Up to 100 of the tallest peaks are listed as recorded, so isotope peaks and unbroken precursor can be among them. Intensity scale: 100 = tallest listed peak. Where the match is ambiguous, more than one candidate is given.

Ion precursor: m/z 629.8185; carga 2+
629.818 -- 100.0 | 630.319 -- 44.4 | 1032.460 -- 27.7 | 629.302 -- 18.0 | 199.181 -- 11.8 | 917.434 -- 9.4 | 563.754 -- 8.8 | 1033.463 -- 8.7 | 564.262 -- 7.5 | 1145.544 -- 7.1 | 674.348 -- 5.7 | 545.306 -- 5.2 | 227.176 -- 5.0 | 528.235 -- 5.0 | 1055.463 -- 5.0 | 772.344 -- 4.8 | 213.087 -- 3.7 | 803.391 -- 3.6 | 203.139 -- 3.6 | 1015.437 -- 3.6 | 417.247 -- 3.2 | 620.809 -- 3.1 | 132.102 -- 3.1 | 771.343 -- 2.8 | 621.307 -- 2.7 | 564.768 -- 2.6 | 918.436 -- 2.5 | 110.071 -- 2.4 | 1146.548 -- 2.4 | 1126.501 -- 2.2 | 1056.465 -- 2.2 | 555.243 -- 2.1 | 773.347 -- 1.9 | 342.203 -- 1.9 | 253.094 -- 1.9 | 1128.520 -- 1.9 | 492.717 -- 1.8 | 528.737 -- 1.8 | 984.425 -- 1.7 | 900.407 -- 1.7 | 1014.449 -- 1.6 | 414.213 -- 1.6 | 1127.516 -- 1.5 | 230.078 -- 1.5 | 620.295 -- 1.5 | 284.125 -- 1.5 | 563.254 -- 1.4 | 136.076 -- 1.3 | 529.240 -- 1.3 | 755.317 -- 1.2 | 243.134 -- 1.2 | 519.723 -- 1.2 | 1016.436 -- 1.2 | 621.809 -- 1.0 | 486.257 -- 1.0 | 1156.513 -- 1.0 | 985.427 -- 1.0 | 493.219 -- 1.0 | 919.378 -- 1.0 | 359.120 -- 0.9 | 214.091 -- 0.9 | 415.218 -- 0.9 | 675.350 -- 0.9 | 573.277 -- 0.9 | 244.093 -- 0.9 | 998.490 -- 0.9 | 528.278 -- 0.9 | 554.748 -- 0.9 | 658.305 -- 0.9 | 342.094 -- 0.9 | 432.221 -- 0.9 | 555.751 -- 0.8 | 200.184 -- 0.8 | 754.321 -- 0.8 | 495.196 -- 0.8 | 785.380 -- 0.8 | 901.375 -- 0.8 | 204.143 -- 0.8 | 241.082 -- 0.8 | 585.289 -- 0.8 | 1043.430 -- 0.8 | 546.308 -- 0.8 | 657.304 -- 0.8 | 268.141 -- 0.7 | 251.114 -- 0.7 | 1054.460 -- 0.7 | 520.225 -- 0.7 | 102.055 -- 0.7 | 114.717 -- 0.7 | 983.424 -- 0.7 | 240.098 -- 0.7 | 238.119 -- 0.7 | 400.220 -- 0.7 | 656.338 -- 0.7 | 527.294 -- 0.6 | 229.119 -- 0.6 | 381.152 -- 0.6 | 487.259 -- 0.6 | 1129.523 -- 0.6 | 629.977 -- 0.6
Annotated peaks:
| m/z | ion |
|---|---|
| 132.102 | y1 |
| 417.247 | y3 |
| 545.306 | y4 |
| 674.348 | y5 |
| 803.391 | y6 |
| 917.434 | y7 |
| 1032.460 | y8 |
| 1145.544 | y9 |
| 573.277 | y9(2+) |
| 227.176 | b2 |
| 342.203 | b3 |
| 585.289 | b5 |
| 998.490 | b8 |
| 243.134 | y2-H2O |
| 400.220 | y3-NH3 |
| 527.294 | y4-H2O |
| 528.278 | y4-NH3 |
| 656.338 | y5-H2O |
| 785.380 | y6-H2O |
| 900.407 | y7-NH3 |
| 1014.449 | y8-H2O |
| 1015.437 | y8-NH3 |
| 1128.520 | y9-NH3 |
| 199.181 | a2 |
| 620.809 | p-H2O(2+) |
| 629.818 | p(2+) |
| 229.119 | int. LD |
| 230.078 | int. DN |
| 244.093 | int. NE |
| 359.120 | int. DNE |
| 102.055 | imm E |
| 200.184 | a2 isotope |
| 546.308 | y4 isotope |
| 621.307 | p-H2O(2+) isotope |
| 621.809 | p-H2O(2+) 2nd isotope |
| 630.319 | p(2+) isotope |
| 675.350 | y5 isotope |
| 918.436 | y7 isotope |
| 1016.436 | y8-NH3 isotope |
| 1033.463 | y8 isotope |
| 1129.523 | y9-NH3 isotope |
| 1146.548 | y9 isotope |
Top candidate: ILDNEEQREL 0.99
PTMs: none; Elemental formula: C52H87N15O21; Calculated mass: 1257.6201 Da; Share of listed intensity explained: 70%; Backbone bonds with an ion: 9 of 9; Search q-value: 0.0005; Protein: E3 ubiquitin-protein ligase TRIM22 (TRIM22, Q8IYM9); Taxon: Homo sapiens; Measured neutral mass: 1257.622 Da
Probably co-isolated: YLHDQNPDAAL, 2+, precursor 628.80. Ions: y2 203.139, b3 414.213, y5 486.257, b4 529.240, b5 657.304, b6 771.343, b8 983.424, b9 1054.460

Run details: In terms of species, the sample is from Homo sapiens. Experimental condition: run type: fraction series; strain: SK-N-MC expressing HLA-A*02:01; material: cells; health: Ewing sarcoma; treatment: interferon gamma; dose: 100 IU/mL; time: 24 h; extract: HLA class I peptides (bb7.2 immunoprecipitation); fraction: 4. Protease treatment was omitted before the peptides were measured. How were the spectra acquired? On Orbitrap Fusion, using HCD.